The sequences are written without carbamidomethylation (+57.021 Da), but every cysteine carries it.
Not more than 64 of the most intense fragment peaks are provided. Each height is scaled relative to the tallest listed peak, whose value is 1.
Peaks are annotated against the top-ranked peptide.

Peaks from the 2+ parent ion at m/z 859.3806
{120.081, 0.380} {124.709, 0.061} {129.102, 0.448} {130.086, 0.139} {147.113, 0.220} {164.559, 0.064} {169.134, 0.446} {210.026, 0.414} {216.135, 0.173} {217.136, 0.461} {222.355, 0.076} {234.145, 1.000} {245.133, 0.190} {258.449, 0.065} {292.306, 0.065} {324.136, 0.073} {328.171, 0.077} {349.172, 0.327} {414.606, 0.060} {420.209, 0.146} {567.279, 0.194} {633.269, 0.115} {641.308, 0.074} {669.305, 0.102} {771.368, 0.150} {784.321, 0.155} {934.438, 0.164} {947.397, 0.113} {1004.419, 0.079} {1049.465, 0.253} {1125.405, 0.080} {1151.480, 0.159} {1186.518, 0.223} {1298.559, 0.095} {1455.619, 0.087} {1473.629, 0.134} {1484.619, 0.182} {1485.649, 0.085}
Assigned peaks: 120.08 immonium F; 129.10 y_1-H2O; 130.09 y_1-NH3; 147.11 y_1; 216.14 y_2-H2O; 217.14 a_2; 234.15 y_2; 245.13 b_2; 349.17 y_3; 420.21 y_4; 567.28 y_5; 641.31 a_6; 669.31 b_6; 771.37 y_7; 784.32 b_7; 934.44 y_8; 947.40 b_8; 1004.42 b_9; 1049.47 y_9; 1151.48 b_10; 1186.52 y_10; 1298.56 b_11; 1455.62 y_13-H2O; 1473.63 y_13; 1484.62 b_13
First choice: LMEGTHDYGFFADSK, probability 99%
Formula: C77H108N18O25S
Monoisotopic mass: 1716.7454 Da
Precursor mass error: +0.7 ppm
Intensity explained: 77%
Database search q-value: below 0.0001
Source protein: tRNA pseudouridine synthase A-like protein (LtaPh_1909300, A0A640KFM5)
Position in protein: 463-477
Species: Leishmania tarentolae
Measured neutral mass: 1716.747 Da

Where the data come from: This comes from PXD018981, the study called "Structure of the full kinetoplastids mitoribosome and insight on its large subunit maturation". The study covers Leishmania tarentolae and Trypanosoma cruzi cruzi. Proteins were digested with trypsin. Setup: Q Exactive, HCD.